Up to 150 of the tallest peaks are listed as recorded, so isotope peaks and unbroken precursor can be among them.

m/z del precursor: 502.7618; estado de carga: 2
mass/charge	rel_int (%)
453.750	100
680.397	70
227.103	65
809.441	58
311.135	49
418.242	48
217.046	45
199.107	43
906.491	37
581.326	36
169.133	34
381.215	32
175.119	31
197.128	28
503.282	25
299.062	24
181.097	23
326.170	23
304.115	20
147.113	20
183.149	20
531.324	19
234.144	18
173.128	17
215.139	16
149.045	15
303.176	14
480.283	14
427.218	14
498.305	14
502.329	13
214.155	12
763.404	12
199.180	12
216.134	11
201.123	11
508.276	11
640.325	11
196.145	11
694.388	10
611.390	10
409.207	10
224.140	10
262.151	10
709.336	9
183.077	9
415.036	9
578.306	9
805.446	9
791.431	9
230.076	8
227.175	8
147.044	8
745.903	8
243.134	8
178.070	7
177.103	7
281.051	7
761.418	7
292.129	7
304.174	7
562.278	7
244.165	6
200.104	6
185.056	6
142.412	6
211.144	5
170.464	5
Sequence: (-17.03)-QAQYLGVSR (prob. 0.90)
Mods: cyclisation to pyroglutamate on the N-terminus; Formula: C44H69N13O14; Calculated monoisotopic mass: 1003.5087 Da; Mass error: +0.4 ppm; Matched intensity: 13%; Bond coverage: 6 of 8; Protein's organism: Bos taurus
Peak labels: 175.119: y1+, 183.077: b2+, 262.151: y2+, 311.135: b3+, 418.242: y4+, 531.324: y5+, 694.388: y6+
Likely interfering peptide: VPEVTVFSK (2+), giving 147.113: y1+, 197.128: b2+, 234.144: y2+, 326.170: b3+, 381.215: y3+, 480.283: y4+, 581.326: y5+, 680.397: y6+, 809.441: y7+, 906.491: y8+

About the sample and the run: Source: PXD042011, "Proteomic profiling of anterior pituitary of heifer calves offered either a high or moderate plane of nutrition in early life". The sample comes from Bos taurus. The sample: material: anterior pituitary; time: 21 weeks of age. Proteolysis: trypsin. The peptide ions were fragmented by HCD; the mass spectrometer was Q Exactive HF.